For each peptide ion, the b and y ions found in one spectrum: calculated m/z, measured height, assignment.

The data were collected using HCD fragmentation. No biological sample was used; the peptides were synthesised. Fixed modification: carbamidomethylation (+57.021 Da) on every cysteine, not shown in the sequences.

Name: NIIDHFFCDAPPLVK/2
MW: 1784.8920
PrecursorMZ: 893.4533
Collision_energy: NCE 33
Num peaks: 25
147.11 420 y(1)
228.13 380 b(2)
246.18 360 y(2)
341.22 60 b(3)
359.27 50 y(3)
456.25 40 b(4)
456.32 240 y(4)
553.37 999 y(5)
581.75 120 b(9)++
593.30 210 b(5)
617.27 110 b(10)++
624.41 320 y(6)
723.35 110 y(12)++
739.43 50 y(7)
740.37 250 b(6)
779.89 90 y(13)++
887.44 120 b(7)
899.47 100 y(8)
1046.53 160 y(9)
1162.50 280 b(9)
1193.60 150 y(10)
1233.54 669 b(10)
1330.66 110 y(11)
1445.69 80 y(12)
1540.73 90 b(13)

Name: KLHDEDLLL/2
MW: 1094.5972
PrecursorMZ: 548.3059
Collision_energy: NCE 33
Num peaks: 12
132.10 310 y(1)
242.19 20 b(2)
245.19 210 y(2)
369.67 270 b(6)++
379.25 60 b(3)
426.22 370 b(7)++
482.76 80 b(8)++
494.27 70 b(4)
623.31 50 b(5)
738.34 410 b(6)
851.43 999 b(7)
964.51 200 b(8)

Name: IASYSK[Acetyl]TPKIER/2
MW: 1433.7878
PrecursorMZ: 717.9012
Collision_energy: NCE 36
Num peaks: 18
175.12 330 y(1)
185.13 460 b(2)
272.16 270 b(3)
304.16 60 y(2)
417.25 50 y(3)
457.28 70 y(7)++
500.79 200 y(8)++
582.32 160 y(9)++
625.84 200 y(10)++
642.39 959 y(5)
661.36 60 y(11)++
743.44 619 y(6)
913.55 400 y(7)
1000.58 999 y(8)
1163.64 330 y(9)
1250.67 500 y(10)
1260.68 50 b(11)
1321.71 190 y(11)